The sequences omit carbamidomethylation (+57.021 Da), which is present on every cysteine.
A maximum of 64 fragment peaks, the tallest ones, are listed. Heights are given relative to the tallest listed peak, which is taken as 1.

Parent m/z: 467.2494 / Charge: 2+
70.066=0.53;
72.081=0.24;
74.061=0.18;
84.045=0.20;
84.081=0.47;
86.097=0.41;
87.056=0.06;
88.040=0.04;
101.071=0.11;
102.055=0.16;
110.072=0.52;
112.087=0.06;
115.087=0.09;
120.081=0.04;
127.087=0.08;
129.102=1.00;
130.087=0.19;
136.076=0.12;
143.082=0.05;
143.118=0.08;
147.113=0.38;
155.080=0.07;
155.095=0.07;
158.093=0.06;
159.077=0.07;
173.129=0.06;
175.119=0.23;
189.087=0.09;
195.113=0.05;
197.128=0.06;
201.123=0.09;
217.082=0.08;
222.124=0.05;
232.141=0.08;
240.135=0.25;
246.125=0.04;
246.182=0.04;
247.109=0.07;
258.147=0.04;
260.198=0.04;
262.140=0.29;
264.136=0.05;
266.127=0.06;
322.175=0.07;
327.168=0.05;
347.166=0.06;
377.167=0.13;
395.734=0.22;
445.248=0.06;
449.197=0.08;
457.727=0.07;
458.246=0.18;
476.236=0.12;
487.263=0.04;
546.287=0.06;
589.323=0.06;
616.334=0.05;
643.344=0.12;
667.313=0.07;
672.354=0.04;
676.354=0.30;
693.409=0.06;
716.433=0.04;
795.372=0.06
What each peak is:
ion	m/z
y(1) +K	147.113
y(2) +D	262.140
y(3) +D	377.167
y(4) +V	476.236
y(5) +I	589.323
y(6) +S	676.354
b(2) +EK	258.147
b(6)	672.354
y(1)-H2O	129.102
y(1)-NH3	130.087
b(2)-H2O	240.135
b(3)-H2O	327.168
a(1)	102.055
precursor-H2O++	458.246
imm. V	72.081
imm. E-H2O	84.045
imm. K-NH3	84.081
imm. L/I	86.097
imm. D	88.040
Potential peptides: {"EKSIVDDK": "99%"}
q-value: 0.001 | Neutral mass: 932.484 Da

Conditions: The sample originates from Homo sapiens. Sample conditions: material: anti-Flag immunoprecipitate from whole-cell lysate; extract: Flag affinity pull-down, SDS-PAGE gel bands. Enzymatic digestion was performed using trypsin. Note that the data were acquired on Q Exactive HF with HCD fragmentation.